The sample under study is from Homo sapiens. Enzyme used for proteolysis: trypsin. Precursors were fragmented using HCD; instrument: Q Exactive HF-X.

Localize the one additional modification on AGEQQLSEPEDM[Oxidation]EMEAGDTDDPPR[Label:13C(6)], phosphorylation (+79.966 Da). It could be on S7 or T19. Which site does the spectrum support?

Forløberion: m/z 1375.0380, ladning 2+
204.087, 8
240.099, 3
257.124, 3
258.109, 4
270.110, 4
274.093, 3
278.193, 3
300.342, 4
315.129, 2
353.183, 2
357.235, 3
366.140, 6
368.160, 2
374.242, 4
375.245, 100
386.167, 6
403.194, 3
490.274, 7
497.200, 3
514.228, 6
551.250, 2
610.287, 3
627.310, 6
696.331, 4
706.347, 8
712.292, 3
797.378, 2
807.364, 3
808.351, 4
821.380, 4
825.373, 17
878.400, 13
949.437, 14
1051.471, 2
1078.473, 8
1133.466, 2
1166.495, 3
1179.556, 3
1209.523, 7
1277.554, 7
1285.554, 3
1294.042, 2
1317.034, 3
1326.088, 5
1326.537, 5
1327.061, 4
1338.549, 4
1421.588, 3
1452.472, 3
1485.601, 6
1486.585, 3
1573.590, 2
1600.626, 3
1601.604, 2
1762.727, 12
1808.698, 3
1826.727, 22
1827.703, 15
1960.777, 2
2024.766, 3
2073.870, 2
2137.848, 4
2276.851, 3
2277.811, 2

S7 carries the modification: AGEQQLS[Phospho]EPEDM[Oxidation]EMEAGDTDDPPR[Label:13C(6)]. y8 at 878.400, y9 at 949.437 and y16 at 1826.727: consistent with S7, not with T19.

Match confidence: 0.99
Fragment ions: 240.10 = b3-H2O, 257.12 = QQ internal, 258.11 = b3, 278.19 = y2, 315.13 = GEQ internal, 357.24 = y3-H2O, 368.16 = b4-H2O, 375.25 = y3, 386.17 = b4, 490.27 = y4, 497.20 = b5-NH3, 514.23 = b5, 610.29 = b6-NH3, 627.31 = b6, 696.33 = b7-H3PO4, 706.35 = y6, 821.38 = y7, 825.37 = b8-H3PO4, 878.40 = y8, 949.44 = y9, 1051.47 = b10-H3PO4, 1078.47 = y10, 1133.47 = y20-H3PO4++, 1166.50 = b11-H3PO4, 1209.52 = y11, 1338.55 = y12, 1485.60 = y13, 1600.63 = y14, 1762.73 = y16-CH4SO, 1808.70 = y16-H2O, 1826.73 = y16, 2024.77 = y18-H3PO4, 2137.85 = y19-H3PO4, 2276.85 = b21-H3PO4